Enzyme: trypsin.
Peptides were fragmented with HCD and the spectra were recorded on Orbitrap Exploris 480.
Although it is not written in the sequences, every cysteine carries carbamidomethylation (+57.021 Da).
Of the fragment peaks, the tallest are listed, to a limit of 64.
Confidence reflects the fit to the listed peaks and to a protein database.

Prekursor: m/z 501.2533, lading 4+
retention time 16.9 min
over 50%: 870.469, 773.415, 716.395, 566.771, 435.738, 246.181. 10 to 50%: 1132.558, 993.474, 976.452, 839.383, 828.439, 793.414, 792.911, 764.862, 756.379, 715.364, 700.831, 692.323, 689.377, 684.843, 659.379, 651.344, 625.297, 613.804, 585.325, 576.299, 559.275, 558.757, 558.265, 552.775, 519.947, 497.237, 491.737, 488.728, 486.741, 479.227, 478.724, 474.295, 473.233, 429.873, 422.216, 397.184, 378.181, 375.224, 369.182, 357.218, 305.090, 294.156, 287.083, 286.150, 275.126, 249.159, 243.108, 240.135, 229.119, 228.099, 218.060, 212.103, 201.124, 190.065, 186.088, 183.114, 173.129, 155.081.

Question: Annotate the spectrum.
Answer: y2 +VK at 246.181, y3 +E at 375.224, y4 +V at 474.295, y6 +GQ at 659.379, y7 +G at 716.395, y8 +G at 773.415, y9 +P at 870.469, y9(2+) at 435.738, y15(2+) at 792.911, b2 +CG at 218.060, b3 +S at 305.090, b8 at 839.383, b9 +H at 976.452, b9(2+) at 488.728, b10(2+) +K(+27.99) at 566.771, b10(3+) at 378.181, b14(2+) at 700.831, b15(2+) +Q at 764.862, y3-18 at 357.218, y5-17 at 585.325, y8-17 at 756.379, b3-18 at 287.083, b10-17(2+) at 558.265, b14-17(2+) at 692.323, a2 at 190.065, internal-PG at 155.081, internal-SL-28 at 173.129, internal-SL-18 at 183.114, internal-GQ at 186.088, internal-SL at 201.124, internal-PGG at 212.103, internal-VE at 229.119, internal-GGQ at 243.108, internal-HH at 275.126, internal-HK(+27.99) at 294.156, internal-PGGGQ at 397.184, internal-GNIH at 422.216, y15(2+) M+1 at 793.414

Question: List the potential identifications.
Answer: CGSLGNIHHK(+27.99)PGGGQVEVK
Posterior probability: 0.90